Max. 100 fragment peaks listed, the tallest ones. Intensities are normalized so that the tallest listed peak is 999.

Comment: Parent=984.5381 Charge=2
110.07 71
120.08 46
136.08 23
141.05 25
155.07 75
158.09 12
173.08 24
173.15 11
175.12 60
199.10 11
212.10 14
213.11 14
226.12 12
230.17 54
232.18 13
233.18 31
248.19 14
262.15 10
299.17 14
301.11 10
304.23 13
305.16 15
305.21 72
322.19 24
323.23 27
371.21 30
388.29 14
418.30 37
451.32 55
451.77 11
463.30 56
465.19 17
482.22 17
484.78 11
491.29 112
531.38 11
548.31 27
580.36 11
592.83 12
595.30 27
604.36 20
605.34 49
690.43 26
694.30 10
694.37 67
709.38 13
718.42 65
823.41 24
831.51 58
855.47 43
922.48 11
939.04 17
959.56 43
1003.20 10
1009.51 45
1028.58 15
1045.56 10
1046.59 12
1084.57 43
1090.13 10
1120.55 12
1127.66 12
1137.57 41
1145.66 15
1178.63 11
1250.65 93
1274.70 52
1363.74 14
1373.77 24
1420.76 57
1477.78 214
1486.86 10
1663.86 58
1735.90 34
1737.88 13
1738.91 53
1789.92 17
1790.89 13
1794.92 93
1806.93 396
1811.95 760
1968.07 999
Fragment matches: 120.08 is imm. F | 158.09 is y1-NH3+ | 175.12 is y1+ | 305.16 is y2-NH3+ | 305.21 is intact tag | 322.19 is y2+ | 463.30 is a1+ | 465.19 is y3-NH3+ | 482.22 is y3+ | 491.29 is b1+ | 548.31 is b2+ | 595.30 is y4+ | 605.34 is b3+ | 690.43 is a4+ | 694.37 is y5+ | 718.42 is b4+ | 823.41 is y6+ | 831.51 is b5+ | 922.48 is y7+ | 959.56 is b6+ | 1009.51 is y8+ | 1028.58 is b7-H2O+ | 1046.59 is b7+ | 1120.55 is y9-NH3+ | 1127.66 is b8-H2O+ | 1137.57 is y9+ | 1145.66 is b8+ | 1250.65 is y10+ | 1274.70 is b9+ | 1363.74 is y11+ | 1373.77 is b10+ | 1420.76 is y12+ | 1477.78 is y13+ | 1486.86 is b11+ | 1968.07 is parent+
Peptide call: [+304.2071]-WGGILQSVEVLC[+57.0215]FR [0.99]
Mods: a TMTpro tag on the N-terminus and carbamidomethylation on C12 | Calculated mass: 1967.0623 Da | Mass error: -0.4 ppm | Share of listed intensity explained: 52% | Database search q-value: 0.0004 | Protein: Ubiquitin-like modifier-activating enzyme ATG7 (ATG7, A0A9F2R2N2) | Species: Python bivittatus | Precursor neutral mass: 1967.062 Da | Order not fixed by the main ion series: none

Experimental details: Sample from Python bivittatus. Experimental condition: material: heart ventricle tissue; mixed: pooled feeding timepoints (TMT multiplex). Proteins were digested with trypsin. The data come from Q Exactive HF-X. The peak lists were processed by MaxQuant, which moves fragments of known charge to their 1+ m/z.